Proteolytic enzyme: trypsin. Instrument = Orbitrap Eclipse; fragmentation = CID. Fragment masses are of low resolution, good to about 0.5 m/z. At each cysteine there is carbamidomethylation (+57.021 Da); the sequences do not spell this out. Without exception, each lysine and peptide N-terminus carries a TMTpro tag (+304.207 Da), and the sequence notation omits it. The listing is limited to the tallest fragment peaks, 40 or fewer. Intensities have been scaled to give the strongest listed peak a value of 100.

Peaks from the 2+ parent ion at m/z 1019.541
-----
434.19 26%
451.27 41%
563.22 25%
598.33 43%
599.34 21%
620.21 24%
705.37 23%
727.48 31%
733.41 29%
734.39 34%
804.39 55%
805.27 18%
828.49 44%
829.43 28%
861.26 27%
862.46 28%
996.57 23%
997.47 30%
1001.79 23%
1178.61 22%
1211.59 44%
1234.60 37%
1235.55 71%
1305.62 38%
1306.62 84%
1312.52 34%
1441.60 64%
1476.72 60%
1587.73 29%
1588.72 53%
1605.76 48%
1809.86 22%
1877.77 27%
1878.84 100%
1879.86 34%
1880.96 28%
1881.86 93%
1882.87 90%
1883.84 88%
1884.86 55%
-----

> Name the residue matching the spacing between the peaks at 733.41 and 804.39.
The gap amounts to 70.98; the matching residue is alanine (A) at residue mass 71.04.

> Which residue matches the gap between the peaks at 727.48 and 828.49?
Between the peaks lies a gap of 101.01, matching threonine (T), for which the residue mass is 101.05.

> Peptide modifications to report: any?
None to report.

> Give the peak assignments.
b5 804.39, y4 828.49, y2 598.33, y1 451.27, y8 1305.62, y7 1234.60, y3 727.48, y5-NH3 997.47, b11 1587.73, b4 733.41, y4 iso1 829.43, b6 861.26, b1 434.19, b2 563.22, b3 620.21, a4 705.37, y5-H2O or a7 996.57, y2 iso1 599.34, b5 iso1 805.27

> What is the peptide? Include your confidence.
* EEGLAGYWTEFK: 0.99